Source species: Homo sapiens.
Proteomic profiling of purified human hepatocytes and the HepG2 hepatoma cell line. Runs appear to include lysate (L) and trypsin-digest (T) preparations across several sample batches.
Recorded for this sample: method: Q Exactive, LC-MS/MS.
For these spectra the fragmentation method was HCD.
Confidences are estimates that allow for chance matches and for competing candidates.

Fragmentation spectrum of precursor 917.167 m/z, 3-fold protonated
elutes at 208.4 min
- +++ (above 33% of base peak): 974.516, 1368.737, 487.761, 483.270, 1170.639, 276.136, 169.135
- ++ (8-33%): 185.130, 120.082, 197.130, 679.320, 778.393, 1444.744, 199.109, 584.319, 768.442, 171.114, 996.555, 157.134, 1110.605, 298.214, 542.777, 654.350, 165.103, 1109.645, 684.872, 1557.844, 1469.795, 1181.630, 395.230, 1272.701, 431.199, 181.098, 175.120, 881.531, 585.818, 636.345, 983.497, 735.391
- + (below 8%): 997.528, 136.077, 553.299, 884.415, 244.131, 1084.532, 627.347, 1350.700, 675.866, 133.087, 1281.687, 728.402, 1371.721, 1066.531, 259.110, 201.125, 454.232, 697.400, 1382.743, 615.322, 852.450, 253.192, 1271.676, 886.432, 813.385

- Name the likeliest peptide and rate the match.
  ALLPTMTPDGLAVTPTPVPVVGSQMTR, probability 0.99

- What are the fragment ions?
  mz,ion
157.134,a2
169.135,int(PV-CO)
171.114,int(GL)
175.120,y1
181.098,int(PT-H2O)
185.130,b2
197.130,int(PV)
199.109,int(PT)
201.125,int(VT)
244.131,int(VGS)
298.214,b3
395.230,int(PTPV)
431.199,int(PTMT)
454.232,int(PDGLA)
487.761,y9++
553.299,int(PDGLAV)
585.818,y11++
627.347,b6
636.345,y12++
675.866,y13-H2O++
679.320,y6
684.872,y13++
728.402,b7
735.391,y14++
778.393,y7
974.516,y9
1110.605,b11
1170.639,y11
1181.630,b12
1271.676,y12
1368.737,y13
1469.795,y14

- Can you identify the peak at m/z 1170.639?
  Assignment for m/z 1170.639: y11, i.e. the last 11 residues (PVPVVGSQMTR), charge 1+.

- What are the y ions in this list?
  y1, y6, y7, y9, y11, y12, y13 and y14.